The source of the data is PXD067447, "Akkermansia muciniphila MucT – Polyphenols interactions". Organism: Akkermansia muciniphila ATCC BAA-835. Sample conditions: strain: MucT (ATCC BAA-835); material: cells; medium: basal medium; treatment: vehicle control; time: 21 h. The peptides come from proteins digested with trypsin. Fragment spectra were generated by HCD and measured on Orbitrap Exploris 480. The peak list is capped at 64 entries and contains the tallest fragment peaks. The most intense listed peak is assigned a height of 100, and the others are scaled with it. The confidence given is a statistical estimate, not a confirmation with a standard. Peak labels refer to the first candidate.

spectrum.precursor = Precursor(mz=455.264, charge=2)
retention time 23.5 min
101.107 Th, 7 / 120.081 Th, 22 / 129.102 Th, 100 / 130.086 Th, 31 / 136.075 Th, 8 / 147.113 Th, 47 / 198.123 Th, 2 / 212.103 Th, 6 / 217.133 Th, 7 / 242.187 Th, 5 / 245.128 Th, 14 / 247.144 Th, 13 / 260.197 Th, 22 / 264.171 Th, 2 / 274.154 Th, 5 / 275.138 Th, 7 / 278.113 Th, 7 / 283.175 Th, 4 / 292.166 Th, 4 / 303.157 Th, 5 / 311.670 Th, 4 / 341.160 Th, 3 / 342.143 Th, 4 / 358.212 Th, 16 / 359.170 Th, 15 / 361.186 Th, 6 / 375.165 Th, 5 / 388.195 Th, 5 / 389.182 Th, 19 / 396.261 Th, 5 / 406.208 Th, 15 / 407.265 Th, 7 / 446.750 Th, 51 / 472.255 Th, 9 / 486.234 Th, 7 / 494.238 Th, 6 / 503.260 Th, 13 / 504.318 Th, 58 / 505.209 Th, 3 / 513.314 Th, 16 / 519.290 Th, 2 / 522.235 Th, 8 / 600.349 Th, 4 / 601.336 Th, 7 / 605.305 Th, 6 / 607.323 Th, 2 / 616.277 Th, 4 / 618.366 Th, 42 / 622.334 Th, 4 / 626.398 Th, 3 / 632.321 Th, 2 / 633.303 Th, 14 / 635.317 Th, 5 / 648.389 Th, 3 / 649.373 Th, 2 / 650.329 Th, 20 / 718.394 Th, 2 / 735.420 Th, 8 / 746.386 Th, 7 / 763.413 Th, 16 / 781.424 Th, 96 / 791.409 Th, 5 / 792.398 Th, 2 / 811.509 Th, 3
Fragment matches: 147.113 (y1+), 260.197 (y2+), 407.265 (y3+), 504.318 (y4+), 618.366 (y5+), 781.424 (y6+), 292.166 (b2+), 406.208 (b3+), 503.260 (b4+), 650.329 (b5+), 763.413 (b6+), 129.102 (y1-H2O+), 130.086 (y1-NH3+), 242.187 (y2-H2O+), 601.336 (y5-NH3+), 274.154 (b2-H2O+), 275.138 (b2-NH3+), 388.195 (b3-H2O+), 389.182 (b3-NH3+), 486.234 (b4-NH3+), 632.321 (b5-H2O+), 633.303 (b5-NH3+), 746.386 (b6-NH3+), 101.107 (a1+), 264.171 (a2+), 622.334 (a5+), 735.420 (a6+), 446.750 (precursor-NH3++), 212.103 (int NP), 217.133 (int PF-CO), 245.128 (int PF), 278.113 (int YN), 358.212 (int PFL), 359.170 (int NPF), 375.165 (int YNP), 472.255 (int NPFL), 522.235 (int YNPF), 120.081 (imm F), 136.075 (imm Y)
ID: KYNPFLK, confident
PTMs: none; Molecular formula: C45H68N10O10; Monoisotopic mass: 908.5120 Da; Share of listed intensity explained: 87%; From protein: Large ribosomal subunit protein bL33 (rpmG, B2ULP6); Precursor neutral mass: 908.513 Da; Termini: one end was not made by the enzyme